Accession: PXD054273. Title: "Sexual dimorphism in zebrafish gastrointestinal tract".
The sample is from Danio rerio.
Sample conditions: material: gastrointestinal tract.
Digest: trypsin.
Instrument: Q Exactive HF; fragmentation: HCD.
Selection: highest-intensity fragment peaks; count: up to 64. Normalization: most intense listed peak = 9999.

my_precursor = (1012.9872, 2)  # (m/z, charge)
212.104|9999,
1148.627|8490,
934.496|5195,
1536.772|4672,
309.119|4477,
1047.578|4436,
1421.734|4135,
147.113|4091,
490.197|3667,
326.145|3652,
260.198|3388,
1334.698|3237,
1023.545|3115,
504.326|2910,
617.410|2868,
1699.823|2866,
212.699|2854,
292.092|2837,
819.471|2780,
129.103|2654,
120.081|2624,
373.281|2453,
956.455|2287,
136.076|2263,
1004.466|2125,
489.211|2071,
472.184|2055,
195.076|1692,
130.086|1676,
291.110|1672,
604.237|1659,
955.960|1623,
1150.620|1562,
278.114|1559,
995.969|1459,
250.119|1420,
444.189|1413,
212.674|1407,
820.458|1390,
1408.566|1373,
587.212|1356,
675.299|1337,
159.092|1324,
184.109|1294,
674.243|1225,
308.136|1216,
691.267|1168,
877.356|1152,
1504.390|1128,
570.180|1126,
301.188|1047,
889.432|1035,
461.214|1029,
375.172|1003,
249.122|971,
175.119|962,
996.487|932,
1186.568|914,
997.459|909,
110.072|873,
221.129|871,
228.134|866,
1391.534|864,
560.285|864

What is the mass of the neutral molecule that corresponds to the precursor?
By the relation M = (m/z − 1.00728) × 2, M is 2023.960 Da.

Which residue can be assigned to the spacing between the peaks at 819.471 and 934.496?
The two peaks differ by 115.025; this matches aspartate (D), residue mass 115.027.

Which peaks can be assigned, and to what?
147.113 (y1 +K); 260.198 (y2 +I); 373.281 (y3 +L); 504.326 (y4 +M); 617.410 (y5 +I); 819.471 (y7 +SD); 934.496 (y8 +D); 1047.578 (y9 +I); 1148.627 (y10 +T); 1334.698 (y11 +W); 1421.734 (y12 +S); 1536.772 (y13 +D); 1699.823 (y14 +Y); 955.960 (y16²⁺ +PN); 212.104 (b2 +NP); 326.145 (b3 +N); 489.211 (b4 +Y); 604.237 (b5 +D); 691.267 (b6 +S); 877.356 (b7 +W); 1408.566 (b12); 129.103 (y1-H2O); 130.086 (y1-NH3); 195.076 (b2-NH3); 308.136 (b3-H2O); 309.119 (b3-NH3); 472.184 (b4-NH3); 587.212 (b5-NH3); 674.243 (b6-NH3); 1391.534 (b12-NH3); 184.109 (a2); 461.214 (a4); 1004.466 (prec-NH3²⁺); 250.119 (NY-CO internal); 278.114 (NY internal); 490.197 (PNYD internal); 136.076 (imm Y); 159.092 (imm W); 956.455 (y16²⁺+i)

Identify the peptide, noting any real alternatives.
- NPNYDSWTIDSDIMLIK: confident

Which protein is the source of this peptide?
Serine protease 59, tandem duplicate 2 isoform X1 (prss59.2, A0AC58HF42), residues 107 to 123.